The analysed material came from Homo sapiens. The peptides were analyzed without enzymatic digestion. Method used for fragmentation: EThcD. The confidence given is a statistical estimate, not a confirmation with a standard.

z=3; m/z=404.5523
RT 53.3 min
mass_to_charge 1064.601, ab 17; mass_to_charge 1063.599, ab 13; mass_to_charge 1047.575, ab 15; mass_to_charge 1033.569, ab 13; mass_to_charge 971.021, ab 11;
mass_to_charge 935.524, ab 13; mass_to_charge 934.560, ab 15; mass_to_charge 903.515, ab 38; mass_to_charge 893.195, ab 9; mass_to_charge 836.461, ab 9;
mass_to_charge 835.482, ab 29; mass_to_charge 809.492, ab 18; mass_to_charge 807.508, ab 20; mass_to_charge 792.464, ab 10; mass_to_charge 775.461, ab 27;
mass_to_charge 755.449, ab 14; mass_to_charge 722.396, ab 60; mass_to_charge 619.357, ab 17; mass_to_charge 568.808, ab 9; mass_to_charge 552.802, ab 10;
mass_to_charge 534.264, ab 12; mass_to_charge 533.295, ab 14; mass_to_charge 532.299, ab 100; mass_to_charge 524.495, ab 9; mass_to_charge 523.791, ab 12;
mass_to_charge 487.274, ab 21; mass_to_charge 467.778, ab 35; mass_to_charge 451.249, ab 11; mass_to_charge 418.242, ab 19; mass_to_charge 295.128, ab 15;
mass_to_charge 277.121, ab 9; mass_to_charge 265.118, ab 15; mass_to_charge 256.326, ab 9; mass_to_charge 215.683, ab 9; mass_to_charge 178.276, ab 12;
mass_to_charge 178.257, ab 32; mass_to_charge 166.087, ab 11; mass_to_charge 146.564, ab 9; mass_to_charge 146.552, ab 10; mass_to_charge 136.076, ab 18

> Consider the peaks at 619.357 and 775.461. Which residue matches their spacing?
Between the peaks lies a gap of 156.104, matching arginine (R), for which the residue mass is 156.101.

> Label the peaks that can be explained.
{"c8++": 532.299, "c5": 722.396, "z7": 903.515, "c7++": 467.778, "c6": 835.482, "z6": 775.461, "c6++": 418.242, "imm Y": 136.076, "z5": 619.357, "c8 13C": 1064.601, "y2": 295.128, "c7": 934.560, "a2": 265.118, "c8": 1063.599, "z8+H": 1033.569, "b8++": 523.791, "y1": 166.087, "y2-H2O": 277.121}

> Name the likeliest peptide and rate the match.
* YEQRKIVEF (0.99)

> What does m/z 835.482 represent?
The ion observed at m/z 835.482 is c6. It represents the first 6 residues (YEQRKI), charge 1+.

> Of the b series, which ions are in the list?
b8.

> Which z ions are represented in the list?
z5, z6 and z7.

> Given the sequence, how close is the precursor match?
Theoretical m/z = 404.5522, thus error = +0.4 ppm.